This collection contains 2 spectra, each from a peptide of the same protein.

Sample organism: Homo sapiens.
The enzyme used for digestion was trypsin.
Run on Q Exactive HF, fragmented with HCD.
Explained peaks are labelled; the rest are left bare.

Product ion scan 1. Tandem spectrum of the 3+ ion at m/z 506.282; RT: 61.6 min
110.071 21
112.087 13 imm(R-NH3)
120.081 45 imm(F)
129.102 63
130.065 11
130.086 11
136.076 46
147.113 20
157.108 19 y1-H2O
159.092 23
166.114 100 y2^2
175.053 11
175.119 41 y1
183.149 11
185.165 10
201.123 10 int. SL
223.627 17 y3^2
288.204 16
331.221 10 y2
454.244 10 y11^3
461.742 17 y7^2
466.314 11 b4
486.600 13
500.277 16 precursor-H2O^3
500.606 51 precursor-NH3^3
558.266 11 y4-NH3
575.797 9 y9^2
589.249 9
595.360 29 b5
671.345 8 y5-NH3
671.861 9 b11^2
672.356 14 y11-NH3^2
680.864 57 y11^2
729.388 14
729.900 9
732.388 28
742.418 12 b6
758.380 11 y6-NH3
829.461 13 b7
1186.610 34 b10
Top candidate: RPIVEFSLEDRR
ID confidence: near certain, 99%
Lower-ranked matches: nothing close

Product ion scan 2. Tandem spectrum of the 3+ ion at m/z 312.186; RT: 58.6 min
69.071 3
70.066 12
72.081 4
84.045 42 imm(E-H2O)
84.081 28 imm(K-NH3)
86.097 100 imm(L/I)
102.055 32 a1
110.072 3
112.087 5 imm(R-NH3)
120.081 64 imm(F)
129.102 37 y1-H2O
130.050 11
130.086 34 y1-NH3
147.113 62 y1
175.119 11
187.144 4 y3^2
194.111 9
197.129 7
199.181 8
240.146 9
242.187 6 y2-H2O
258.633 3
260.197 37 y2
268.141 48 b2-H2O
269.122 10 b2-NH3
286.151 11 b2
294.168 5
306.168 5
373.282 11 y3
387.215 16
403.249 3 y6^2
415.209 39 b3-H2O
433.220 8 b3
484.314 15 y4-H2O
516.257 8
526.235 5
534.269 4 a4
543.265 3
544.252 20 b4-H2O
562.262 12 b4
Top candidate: ERFELLK
ID confidence: near certain, 99%
Lower-ranked matches: nothing close

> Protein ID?
RNA-binding protein 28 (RBM28, Q9NW13).

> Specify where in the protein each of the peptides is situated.
ERFELLK (467-473), RPIVEFSLEDRR (572-583).

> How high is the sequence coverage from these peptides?
Sequence coverage: 19/759 residues, 3%.